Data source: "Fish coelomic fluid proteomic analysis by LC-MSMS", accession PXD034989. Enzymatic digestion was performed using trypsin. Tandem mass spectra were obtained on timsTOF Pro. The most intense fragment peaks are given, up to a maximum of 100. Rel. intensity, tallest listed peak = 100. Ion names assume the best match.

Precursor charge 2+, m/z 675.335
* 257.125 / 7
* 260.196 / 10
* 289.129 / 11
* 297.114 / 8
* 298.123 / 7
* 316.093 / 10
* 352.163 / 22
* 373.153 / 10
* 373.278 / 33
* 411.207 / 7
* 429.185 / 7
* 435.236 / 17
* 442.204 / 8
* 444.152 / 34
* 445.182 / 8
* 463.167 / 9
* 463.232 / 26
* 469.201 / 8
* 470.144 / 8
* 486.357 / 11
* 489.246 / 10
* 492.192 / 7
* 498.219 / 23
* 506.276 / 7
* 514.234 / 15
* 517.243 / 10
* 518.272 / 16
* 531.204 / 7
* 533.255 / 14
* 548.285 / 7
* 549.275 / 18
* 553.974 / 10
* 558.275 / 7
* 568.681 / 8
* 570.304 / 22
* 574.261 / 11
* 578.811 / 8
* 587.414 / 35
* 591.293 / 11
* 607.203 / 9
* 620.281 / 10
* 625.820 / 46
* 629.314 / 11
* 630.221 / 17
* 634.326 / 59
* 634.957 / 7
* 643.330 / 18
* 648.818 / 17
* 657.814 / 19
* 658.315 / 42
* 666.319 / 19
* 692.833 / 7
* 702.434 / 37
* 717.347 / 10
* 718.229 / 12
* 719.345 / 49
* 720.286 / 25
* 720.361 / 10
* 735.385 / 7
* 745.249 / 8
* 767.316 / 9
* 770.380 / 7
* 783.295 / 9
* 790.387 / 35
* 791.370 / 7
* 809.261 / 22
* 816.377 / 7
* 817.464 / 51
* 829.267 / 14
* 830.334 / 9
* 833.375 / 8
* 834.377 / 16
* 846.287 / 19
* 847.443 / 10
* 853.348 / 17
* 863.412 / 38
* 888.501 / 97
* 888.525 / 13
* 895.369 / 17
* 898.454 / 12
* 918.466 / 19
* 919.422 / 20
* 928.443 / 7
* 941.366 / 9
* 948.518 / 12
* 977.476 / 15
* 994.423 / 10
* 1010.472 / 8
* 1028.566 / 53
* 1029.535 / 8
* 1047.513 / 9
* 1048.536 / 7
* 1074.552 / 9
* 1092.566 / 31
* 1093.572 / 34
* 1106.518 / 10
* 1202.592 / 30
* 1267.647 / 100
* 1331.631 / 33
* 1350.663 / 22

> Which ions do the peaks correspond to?
260.196 → y2
373.278 → y3
486.357 → y4
587.414 → y5
702.434 → y6
817.464 → y7
888.501 → y8
518.272 → y9^2+
1092.566 → y10
1028.566 → y10-CH4SO
1074.552 → y10-H2O
1202.592 → y11-H2O
297.114 → b3-H2O
444.152 → b4-H2O
469.201 → b5-CH4SO
630.221 → b6-H2O
745.249 → b7-H2O
846.287 → b8-H2O
643.330 → parent-CH4SO^2+
666.319 → parent-H2O^2+
1093.572 → y10 iso1

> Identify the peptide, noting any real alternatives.
EQGM[Oxidation]ADDTIIIK (prob. 99%)
Probable co-eluting peptide: KTQNVYELQEAGAQGVC[Carbamidomethyl]K/3 at m/z 675.00, with y4 463.232, y5 591.293, y7 719.345, y8 790.387, y9 919.422